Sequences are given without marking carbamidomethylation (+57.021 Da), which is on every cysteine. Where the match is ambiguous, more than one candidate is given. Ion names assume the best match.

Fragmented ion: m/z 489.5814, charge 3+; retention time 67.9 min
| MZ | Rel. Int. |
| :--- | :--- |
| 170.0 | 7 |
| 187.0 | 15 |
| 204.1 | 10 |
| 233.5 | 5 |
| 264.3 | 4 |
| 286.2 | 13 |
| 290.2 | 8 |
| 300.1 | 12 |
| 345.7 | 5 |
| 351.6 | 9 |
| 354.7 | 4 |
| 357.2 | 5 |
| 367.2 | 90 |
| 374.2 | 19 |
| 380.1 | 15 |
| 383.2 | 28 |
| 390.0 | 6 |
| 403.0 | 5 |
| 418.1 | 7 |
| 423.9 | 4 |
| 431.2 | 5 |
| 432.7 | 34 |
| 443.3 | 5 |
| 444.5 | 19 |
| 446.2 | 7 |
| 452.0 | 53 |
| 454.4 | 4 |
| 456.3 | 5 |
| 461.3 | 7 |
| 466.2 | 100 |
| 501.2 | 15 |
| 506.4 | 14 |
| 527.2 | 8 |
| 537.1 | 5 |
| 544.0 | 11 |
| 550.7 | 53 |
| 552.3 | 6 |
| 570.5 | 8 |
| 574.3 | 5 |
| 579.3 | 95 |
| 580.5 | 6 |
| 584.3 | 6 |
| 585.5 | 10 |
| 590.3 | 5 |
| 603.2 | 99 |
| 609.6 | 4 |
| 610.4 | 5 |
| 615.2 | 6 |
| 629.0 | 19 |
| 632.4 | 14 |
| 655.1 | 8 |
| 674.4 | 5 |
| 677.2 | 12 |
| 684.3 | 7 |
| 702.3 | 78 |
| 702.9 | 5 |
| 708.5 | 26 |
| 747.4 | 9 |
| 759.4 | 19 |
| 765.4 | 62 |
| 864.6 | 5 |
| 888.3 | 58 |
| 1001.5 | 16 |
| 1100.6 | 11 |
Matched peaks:
mz,ion
204.1,y2 +GK
367.2,y3 +Y
466.2,y4 +V
579.3,y5 +L
290.2,y5 2+
708.5,y6 +E
354.7,y6 2+
765.4,y7 +G
383.2,y7 2+
864.6,y8 +V
432.7,y8 2+
584.3,y11 2+ +N(deam)GM
677.2,y12 2+ +W
300.1,b2 +IW
603.2,b5 +N(deam)GM
702.3,b6 +V
351.6,b6 2+
759.4,b7 +G
380.1,b7 2+
888.3,b8 +E
444.5,b8 2+
1001.5,b9 +L
501.2,b9 2+
1100.6,b10 +V
550.7,b10 2+
632.4,b11 2+ +Y
345.7,y6-H2O 2+
747.4,y7-H2O
374.2,y7-H2O 2+
684.3,b6-H2O
580.5,y5 iso1
Top hit: IWN(deam)GMVGELVYGK
Posterior probability: 95%
Not ruled out: none
Modified residues: deamidation on N3
Elemental formula: C68H103N15O19S
Calculated monoisotopic mass: 1465.7275 Da
Error: -3.5 ppm
Explained intensity: 77%
Neutral mass: 1465.722 Da

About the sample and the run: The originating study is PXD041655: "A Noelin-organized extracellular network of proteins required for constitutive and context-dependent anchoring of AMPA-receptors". The study covers Mus musculus and Rattus norvegicus. Sample details: method: Orbitrap Elite, nanoLC-MS/MS, CID top-10, positive; genotype: wild type; treatment: affinity purification with anti-GluA1-4 antibody mix. Enzyme: trypsin. Fragmentation mode: CID. MS2 resolution: low (0.5 m/z tolerance).